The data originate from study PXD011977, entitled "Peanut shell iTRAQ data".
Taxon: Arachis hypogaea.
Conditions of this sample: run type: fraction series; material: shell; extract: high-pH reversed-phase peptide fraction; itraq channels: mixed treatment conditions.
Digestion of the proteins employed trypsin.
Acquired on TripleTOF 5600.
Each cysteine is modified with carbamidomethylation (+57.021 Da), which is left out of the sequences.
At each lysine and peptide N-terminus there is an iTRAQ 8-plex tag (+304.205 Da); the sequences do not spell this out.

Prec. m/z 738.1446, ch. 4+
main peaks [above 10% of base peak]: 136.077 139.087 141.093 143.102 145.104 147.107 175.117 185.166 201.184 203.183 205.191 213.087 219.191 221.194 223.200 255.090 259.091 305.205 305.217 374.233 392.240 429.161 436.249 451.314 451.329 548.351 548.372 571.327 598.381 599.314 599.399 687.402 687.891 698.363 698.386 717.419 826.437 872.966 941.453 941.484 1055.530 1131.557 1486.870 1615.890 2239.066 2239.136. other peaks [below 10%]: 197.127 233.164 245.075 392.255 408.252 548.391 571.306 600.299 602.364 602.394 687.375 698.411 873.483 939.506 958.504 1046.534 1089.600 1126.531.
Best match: MYVQDKIEEYSDEIFK [99%]
Calculated mass: 2948.5609 Da | Precursor error: -3.9 ppm | Backbone bonds with an ion: 13 of 15 | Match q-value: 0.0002 | Observed mass: 2948.549 Da | Residues the ladder does not order: Y10-D12
Fragment assignments: 451.31 -> y1, 598.38 -> y2, 436.25 -> b1, 599.31 -> b2, 698.39 -> b3, 826.44 -> b4, 941.48 -> b5, 687.40 -> b6++, 1486.87 -> b7, 1615.89 -> b8, 872.97 -> b9++, 1055.53 -> b12++, 2239.14 -> b13, 1046.53 -> b12-H2O++, 408.25 -> a1, 571.33 -> a2, 136.08 -> imm. Y